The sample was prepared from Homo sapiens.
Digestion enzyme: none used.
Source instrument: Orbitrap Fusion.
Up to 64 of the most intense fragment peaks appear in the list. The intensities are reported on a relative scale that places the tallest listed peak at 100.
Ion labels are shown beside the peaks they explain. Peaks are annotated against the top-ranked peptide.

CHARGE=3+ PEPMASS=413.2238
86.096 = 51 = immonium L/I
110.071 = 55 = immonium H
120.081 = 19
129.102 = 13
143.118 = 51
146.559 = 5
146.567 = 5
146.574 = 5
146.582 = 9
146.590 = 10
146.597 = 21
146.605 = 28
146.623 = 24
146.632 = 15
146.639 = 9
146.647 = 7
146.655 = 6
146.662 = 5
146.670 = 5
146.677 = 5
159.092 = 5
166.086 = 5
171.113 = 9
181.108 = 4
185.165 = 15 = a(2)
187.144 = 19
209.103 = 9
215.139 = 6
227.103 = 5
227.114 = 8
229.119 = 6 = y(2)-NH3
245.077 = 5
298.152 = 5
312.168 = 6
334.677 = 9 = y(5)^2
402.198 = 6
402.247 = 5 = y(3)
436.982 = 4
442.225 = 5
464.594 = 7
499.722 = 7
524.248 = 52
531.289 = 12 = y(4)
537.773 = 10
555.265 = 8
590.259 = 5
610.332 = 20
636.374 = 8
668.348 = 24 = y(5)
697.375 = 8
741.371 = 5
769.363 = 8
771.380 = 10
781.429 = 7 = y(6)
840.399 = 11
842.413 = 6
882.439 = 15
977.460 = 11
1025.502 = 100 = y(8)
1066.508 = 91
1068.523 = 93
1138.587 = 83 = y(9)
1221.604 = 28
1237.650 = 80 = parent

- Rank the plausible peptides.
  VLDEIHERNL 99%

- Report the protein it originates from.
  ATP-dependent DNA/RNA helicase DHX36 (DHX36, Q9H2U1), residues 332 to 341.

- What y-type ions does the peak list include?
  y3, y4, y5, y6, y8 and y9.

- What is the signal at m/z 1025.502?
  The peak at m/z 1025.502 belongs to y(8), i.e. the last 8 residues (DEIHERNL), charge 1+.

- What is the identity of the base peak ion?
  The signal at m/z 1025.502 is annotated y(8): the last 8 residues (DEIHERNL), charge 1+.